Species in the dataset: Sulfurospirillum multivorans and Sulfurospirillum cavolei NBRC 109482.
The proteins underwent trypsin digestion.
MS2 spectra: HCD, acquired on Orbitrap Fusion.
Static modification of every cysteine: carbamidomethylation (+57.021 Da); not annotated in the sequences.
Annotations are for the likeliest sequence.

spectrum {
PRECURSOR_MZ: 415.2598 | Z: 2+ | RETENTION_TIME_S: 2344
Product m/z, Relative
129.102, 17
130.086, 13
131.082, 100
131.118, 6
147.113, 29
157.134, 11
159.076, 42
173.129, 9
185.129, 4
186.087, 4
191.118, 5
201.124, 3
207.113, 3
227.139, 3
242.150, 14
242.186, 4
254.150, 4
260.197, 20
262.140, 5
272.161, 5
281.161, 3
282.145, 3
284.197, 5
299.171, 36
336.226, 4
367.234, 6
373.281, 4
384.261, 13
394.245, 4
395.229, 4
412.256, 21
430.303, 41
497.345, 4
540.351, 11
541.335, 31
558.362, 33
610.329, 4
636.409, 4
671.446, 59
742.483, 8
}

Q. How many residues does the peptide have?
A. 8 residues in total.

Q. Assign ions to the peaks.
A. y1 +K at 147.113, y2 +I at 260.197, y3 +L at 373.281, y4 +G at 430.303, y5 +Q at 558.362, y6 +L at 671.446, y6^2 at 336.226, y7 +A at 742.483, b2 +SA at 159.076, b3 +L at 272.161, y1-H2O at 129.102, y1-NH3 at 130.086, y2-H2O at 242.186, y5-NH3 at 541.335, b3-H2O at 254.150, a2 at 131.082, internal AL-CO at 157.134, internal AL at 185.129, internal QG at 186.087, internal LQ at 242.150, internal GLI at 284.197, internal LQG at 299.171, internal LQGL at 412.256

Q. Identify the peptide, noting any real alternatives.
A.
#1 SALQGLIK 99%

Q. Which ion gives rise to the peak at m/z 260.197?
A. It is y2 at m/z 260.197: the last 2 residues (IK), charge 1+.

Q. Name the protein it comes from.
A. DsrE/DsrF-like family protein (SMUL_2989, A0AA86ANQ2, Sulfurospirillum multivorans), residues 89 to 96.

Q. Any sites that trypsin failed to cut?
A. None were missed.

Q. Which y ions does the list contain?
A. y1, y2, y3, y4, y5, y6 and y7.